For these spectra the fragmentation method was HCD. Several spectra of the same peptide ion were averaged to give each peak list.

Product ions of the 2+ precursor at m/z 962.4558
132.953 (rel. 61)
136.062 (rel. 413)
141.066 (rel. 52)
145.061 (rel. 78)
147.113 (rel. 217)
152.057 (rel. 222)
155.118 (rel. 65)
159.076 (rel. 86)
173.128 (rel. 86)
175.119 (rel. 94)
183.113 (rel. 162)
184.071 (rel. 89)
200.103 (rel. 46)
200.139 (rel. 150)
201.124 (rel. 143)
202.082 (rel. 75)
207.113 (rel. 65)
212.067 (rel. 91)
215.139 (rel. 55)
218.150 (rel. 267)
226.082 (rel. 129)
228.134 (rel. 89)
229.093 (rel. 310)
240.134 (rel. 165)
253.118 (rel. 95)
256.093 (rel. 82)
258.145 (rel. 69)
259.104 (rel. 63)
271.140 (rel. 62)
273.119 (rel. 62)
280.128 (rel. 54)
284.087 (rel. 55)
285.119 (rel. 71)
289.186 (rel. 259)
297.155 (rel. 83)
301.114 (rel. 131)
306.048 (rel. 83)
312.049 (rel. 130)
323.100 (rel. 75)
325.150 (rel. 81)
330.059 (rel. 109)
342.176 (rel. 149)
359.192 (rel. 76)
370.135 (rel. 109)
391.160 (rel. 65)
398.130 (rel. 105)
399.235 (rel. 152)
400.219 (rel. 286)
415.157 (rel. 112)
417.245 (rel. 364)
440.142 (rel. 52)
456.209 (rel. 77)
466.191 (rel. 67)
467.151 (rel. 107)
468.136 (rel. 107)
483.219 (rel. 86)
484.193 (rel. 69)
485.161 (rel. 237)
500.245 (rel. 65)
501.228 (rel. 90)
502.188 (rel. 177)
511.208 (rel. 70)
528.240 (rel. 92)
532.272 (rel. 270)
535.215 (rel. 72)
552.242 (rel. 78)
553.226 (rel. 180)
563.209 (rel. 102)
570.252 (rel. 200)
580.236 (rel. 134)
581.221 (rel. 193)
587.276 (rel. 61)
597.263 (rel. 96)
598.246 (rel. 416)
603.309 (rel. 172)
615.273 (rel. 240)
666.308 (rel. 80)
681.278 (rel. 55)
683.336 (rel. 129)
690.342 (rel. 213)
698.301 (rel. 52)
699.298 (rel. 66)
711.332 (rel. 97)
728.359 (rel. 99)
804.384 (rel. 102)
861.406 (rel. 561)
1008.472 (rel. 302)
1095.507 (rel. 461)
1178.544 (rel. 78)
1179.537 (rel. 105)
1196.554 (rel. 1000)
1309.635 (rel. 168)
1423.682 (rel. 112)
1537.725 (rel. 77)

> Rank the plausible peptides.
* ISGENNITSFGNSADQAAK (0.99)

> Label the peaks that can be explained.
int. SA-H2O at 141.07, int. SG at 145.06, y1 at 147.11, int. SA at 159.08, a2 at 173.13, b2-H2O at 183.11, int. NS-H2O at 184.07, int. QA at 200.10, y2-H2O at 200.14, b2 at 201.12, int. NS at 202.08, int. IT at 215.14, y2 at 218.15, int. NI at 228.13, int. NN at 229.09, b3-H2O at 240.13, b3 at 258.15, int. GNS at 259.10, int. QAA at 271.14, int. NSA at 273.12, y3 at 289.19, int. GEN at 301.11, int. NNI at 342.18, y4-H2O at 399.24, y4-NH3 at 400.22, int. GENN at 415.16, y4 at 417.25, b5-H2O at 483.22, b5 at 501.23, y5 at 532.27, a6 at 587.28, b6-H2O at 597.26, b6-NH3 at 598.25, y6 at 603.31, b6 at 615.27, y7 at 690.34, b7-NH3 at 711.33, b7 at 728.36, y8 at 804.38, y9 at 861.41, y10 at 1008.47, y11 at 1095.51, y12-H2O at 1178.54, y12-NH3 at 1179.54, y12 at 1196.55, y13 at 1309.64, y14 at 1423.68, y15 at 1537.73

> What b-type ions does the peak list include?
b2, b3, b5, b6 and b7.

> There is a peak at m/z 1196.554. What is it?
m/z 1196.554, ion y12, the last 12 residues (TSFGNSADQAAK), charge 1+.